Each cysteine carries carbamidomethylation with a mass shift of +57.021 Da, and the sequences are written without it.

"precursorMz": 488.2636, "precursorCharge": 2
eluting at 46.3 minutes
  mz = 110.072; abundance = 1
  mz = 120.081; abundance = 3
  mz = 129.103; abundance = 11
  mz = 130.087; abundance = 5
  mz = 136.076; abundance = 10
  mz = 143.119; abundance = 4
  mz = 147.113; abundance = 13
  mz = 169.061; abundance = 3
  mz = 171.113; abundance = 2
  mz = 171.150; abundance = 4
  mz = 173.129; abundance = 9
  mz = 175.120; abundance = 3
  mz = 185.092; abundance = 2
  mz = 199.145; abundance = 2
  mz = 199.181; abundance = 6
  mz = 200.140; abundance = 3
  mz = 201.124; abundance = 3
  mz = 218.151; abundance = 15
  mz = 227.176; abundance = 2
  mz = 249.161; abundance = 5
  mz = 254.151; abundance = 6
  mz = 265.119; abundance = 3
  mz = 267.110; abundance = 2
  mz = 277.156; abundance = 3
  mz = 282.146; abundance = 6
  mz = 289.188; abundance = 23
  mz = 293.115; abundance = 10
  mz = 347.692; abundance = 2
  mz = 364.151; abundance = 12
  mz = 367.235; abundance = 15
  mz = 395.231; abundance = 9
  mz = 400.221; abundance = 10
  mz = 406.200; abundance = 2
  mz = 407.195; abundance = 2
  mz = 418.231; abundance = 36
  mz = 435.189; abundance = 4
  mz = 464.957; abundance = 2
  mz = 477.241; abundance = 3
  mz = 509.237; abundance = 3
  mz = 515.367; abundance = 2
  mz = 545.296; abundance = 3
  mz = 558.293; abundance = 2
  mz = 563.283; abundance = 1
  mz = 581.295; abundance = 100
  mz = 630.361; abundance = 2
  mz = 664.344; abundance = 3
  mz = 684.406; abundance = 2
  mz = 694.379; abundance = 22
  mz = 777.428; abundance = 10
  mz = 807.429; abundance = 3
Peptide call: [Gln->pyro-Glu]-QGLLYEAAK
Estimated probability: 0.99
Other contenders: none in contention
Mods: cyclisation to pyroglutamate on the N-terminus; Molecular formula: C45H70N10O14; Mass error: +5.5 ppm; Intensity explained: 85%; Backbone bonds with an ion: 7 of 8; Species: Homo sapiens; Observed mass: 974.513 Da
Fragment annotation: [(129.103, "y1-H2O"), (130.087, "y1-NH3"), (136.076, "imm. Y"), (143.119, "internal GL-CO"), (147.113, "y1"), (169.061, "b2"), (171.113, "internal GL"), (199.181, "internal LL-CO"), (200.140, "y2-H2O"), (201.124, "y2-NH3"), (218.151, "y2"), (227.176, "internal LL"), (249.161, "internal LY-CO"), (254.151, "a3"), (265.119, "b3-NH3"), (277.156, "internal LY"), (282.146, "b3"), (289.188, "y3"), (293.115, "internal YE"), (347.692, "y6++"), (364.151, "internal YEA"), (367.235, "a4"), (395.231, "b4"), (400.221, "y4-H2O"), (406.200, "internal LYE"), (418.231, "y4"), (435.189, "internal YEAA"), (558.293, "b5"), (563.283, "y5-H2O"), (581.295, "y5"), (694.379, "y6")]

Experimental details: Sample origin: Homo sapiens. Fragmented by HCD.